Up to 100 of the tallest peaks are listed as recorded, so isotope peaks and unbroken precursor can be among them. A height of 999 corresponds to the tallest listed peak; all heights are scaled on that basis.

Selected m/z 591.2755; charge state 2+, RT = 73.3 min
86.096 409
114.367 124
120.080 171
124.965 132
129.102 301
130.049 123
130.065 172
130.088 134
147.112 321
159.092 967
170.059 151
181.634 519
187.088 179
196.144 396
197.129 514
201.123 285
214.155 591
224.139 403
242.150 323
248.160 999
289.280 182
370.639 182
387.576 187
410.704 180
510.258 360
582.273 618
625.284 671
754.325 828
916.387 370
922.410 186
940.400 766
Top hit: QLWEDFDTK (confident, 99%)
Mods: none
Elemental formula: C54H76N12O18
Mass error: -3.0 ppm
Share of listed intensity explained: 70%
Bonds covered: 6 of 8
Observed mass: 1180.536 Da
Order not fixed by the main ion series: Q1-L2, F6-D7
Identified fragments: {"86.096": "imm L/I", "120.080": "imm F", "129.102": "y1-H2O", "130.088": "y1-NH3", "147.112": "y1", "159.092": "imm W", "214.155": "a2", "224.139": "b2-H2O", "242.150": "b2", "248.160": "y2", "510.258": "y4", "582.273": "prec-H2O(2+)", "625.284": "y5", "754.325": "y6", "916.387": "b7-H2O", "940.400": "y7"}

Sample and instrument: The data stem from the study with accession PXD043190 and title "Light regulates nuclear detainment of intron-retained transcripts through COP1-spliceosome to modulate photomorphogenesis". The material is from Arabidopsis thaliana. Digested with trypsin. Fragmentation: HCD; instrument: Orbitrap Fusion.